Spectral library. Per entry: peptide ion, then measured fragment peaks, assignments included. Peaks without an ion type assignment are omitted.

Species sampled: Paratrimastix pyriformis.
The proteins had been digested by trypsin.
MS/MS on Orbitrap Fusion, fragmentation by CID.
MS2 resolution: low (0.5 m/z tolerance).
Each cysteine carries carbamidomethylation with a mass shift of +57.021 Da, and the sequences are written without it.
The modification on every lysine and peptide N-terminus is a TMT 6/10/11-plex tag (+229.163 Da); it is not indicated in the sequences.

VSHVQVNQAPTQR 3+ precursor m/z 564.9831
277.26 (0.12) (b3++)
326.87 (0.13) (b4++)
390.77 (0.89) (b5++)
416.25 (0.04) (b2)
440.33 (0.46) (b6++)
483.37 (0.05) (y4-H2O)
497.42 (0.35) (b7++)
501.26 (0.62) (y4)
502.20 (0.07) (y4 isotope)
512.40 (0.18) (y9-H2O++)
521.20 (0.06) (y9++)
535.29 (0.05) (b3-H2O)
553.28 (1.00) (b3)
559.21 (0.47) (prec-H2O+++)
572.31 (0.29) (y5)
588.25 (0.15) (b9-H2O++ or b9-NH3++)
596.88 (0.41) (b9++)
652.38 (0.38) (b4)
653.55 (0.04) (b4 isotope)
700.40 (0.19) (y6)
780.45 (0.09) (b5)
797.40 (0.05) (y7-NH3)
879.66 (0.05) (b6)
896.45 (0.05) (y8-NH3)
1024.55 (0.04) (y9-NH3)
Conf.: secure